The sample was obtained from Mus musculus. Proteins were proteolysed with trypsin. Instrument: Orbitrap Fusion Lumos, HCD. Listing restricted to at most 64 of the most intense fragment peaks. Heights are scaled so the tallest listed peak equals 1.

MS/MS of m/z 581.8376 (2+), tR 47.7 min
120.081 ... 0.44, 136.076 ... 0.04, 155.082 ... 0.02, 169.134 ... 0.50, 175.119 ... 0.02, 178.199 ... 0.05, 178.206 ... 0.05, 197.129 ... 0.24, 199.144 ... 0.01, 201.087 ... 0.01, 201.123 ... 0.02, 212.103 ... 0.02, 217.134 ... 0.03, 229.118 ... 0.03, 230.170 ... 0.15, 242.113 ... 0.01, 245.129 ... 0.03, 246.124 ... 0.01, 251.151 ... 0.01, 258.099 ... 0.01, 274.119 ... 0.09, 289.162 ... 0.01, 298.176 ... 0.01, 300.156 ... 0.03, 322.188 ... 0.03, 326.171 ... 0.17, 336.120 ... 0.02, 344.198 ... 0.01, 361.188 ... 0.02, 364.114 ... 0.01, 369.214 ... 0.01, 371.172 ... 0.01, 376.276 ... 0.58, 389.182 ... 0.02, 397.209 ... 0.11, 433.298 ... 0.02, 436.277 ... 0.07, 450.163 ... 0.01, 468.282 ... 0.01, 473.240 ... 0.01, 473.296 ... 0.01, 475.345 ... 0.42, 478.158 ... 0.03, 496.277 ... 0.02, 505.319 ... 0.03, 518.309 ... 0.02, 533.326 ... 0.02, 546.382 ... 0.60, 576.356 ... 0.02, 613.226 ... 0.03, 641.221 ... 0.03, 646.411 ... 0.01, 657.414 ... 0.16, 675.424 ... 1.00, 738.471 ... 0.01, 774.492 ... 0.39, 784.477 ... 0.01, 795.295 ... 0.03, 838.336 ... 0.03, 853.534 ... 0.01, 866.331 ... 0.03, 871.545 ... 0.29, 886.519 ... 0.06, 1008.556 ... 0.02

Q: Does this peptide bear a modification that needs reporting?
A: Yes. To report: a TMT 6/10/11-plex tag on K9.

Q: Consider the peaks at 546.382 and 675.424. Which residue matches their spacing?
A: The gap equals 129.042 and corresponds to glutamate (E), which has a residue mass of 129.043.

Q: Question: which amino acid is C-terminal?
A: The residue is lysine (K).

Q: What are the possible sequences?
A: GSFPVEAVK(tmt) (secure)

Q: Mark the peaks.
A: 675.424 (y4), 546.382 (y3), 376.276 (y1), 169.134 (int. PV-CO), 120.081 (imm. F), 475.345 (y2), 774.492 (y5), 871.545 (y6), 197.129 (int. PV), 326.171 (int. PVE), 657.414 (y4-H2O), 230.170 (cleaved tag), 397.209 (int. PVEA), 274.119 (b3-H2O), 436.277 (y6++), 245.129 (int. FP), 229.118 (int. VE), 217.134 (int. FP-CO), 300.156 (int. VEA), 389.182 (b4), 201.123 (int. VE-CO), 361.188 (a4), 496.277 (int. PVEAV), 473.240 (int. FPVE), 371.172 (b4-H2O), 344.198 (int. FPV), 201.087 (int. EA), 853.534 (y6-H2O)

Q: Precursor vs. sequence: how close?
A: Error +0.8 ppm vs. calculated m/z 581.8371.

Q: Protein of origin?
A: Pyruvate kinase PKLR (Pklr, P53657), residues 411 to 419.